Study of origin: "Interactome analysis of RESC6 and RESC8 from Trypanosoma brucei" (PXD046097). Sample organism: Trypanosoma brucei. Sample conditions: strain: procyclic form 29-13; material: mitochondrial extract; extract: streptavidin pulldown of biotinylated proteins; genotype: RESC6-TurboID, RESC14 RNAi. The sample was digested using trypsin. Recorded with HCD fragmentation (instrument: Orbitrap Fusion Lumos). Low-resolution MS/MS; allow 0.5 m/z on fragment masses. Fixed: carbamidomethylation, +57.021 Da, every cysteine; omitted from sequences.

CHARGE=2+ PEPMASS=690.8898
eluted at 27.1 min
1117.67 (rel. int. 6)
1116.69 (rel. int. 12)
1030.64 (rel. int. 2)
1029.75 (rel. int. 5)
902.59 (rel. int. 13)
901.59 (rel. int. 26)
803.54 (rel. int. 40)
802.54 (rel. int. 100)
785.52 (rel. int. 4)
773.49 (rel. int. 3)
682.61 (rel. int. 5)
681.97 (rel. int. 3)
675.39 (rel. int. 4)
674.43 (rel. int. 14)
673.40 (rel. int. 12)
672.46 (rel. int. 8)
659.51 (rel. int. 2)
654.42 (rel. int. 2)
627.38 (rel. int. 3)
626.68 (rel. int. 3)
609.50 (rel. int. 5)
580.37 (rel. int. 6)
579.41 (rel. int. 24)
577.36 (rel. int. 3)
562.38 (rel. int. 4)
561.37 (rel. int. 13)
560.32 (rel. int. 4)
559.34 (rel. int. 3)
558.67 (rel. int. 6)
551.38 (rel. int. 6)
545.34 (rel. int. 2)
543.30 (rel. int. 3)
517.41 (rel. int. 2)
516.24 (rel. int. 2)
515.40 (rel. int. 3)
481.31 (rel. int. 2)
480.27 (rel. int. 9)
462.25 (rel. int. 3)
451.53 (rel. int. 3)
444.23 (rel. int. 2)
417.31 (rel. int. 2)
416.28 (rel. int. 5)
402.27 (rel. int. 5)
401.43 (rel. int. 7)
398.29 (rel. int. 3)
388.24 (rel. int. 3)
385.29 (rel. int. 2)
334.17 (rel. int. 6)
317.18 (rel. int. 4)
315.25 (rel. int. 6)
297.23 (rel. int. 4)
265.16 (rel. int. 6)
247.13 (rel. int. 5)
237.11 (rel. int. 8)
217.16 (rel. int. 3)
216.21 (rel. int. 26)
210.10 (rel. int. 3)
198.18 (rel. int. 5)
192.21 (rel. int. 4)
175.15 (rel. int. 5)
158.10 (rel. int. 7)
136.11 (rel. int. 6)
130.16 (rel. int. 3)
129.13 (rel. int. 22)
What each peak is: y7 802.54, y8 901.59, y9 1029.75, y9^2 515.40, y10 1116.69, b2 265.16, b4 480.27, b5 579.41, y1-18 129.13, y4-17 385.29, y7-17 785.52, b2-18 247.13, b3-18 334.17, b4-18 462.25, b5-18 561.37, a2 237.11, a5 551.38, prec-18^2 681.97, b4 M+1 481.31, b5 M+1 580.37, y7 M+1 803.54, y8 M+1 902.59, y9 M+1 1030.64, y10 M+1 1117.67
Suggested sequence: YTSKVPFRPTGK
Certainty: 99%
Molecular formula: C64H101N17O17
Calculated mass: 1379.7561 Da
Share of listed intensity explained: 62%
Backbone bonds with an ion: 4 of 11
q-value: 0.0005
Protein match: 40S ribosomal protein S26 (Tb11.01.0355, Q384J9)
Residues: 100-111
Organism: Trypanosoma brucei
Precursor neutral mass: 1379.765 Da